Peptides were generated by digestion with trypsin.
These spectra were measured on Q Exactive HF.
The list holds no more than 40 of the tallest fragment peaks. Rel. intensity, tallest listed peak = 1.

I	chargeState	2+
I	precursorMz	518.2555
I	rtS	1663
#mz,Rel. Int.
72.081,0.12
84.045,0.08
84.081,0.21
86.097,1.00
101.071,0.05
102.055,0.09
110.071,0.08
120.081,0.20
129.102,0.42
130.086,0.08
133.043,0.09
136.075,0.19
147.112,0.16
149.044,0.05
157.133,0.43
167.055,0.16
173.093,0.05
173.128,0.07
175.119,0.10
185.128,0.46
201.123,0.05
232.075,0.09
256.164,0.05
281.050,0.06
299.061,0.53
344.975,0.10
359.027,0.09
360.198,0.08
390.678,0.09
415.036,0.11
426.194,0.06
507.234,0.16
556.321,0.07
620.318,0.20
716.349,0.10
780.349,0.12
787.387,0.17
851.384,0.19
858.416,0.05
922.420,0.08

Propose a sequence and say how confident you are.
LAAC[+57.0215]LM[+15.9949]ANR (99%)

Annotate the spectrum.
175.119 is y1 | 360.198 is y3 | 507.234 is y4 | 620.318 is y5 | 780.349 is y6 | 390.678 is y6^2 | 851.384 is y7 | 426.194 is y7^2 | 922.420 is y8 | 185.128 is b2 | 256.164 is b3 | 556.321 is y5-CH4SO | 716.349 is y6-CH4SO | 787.387 is y7-CH4SO | 157.133 is a2 | 232.075 is int AC[+57.0215] | 86.097 is imm L/I | 133.043 is imm C(cam)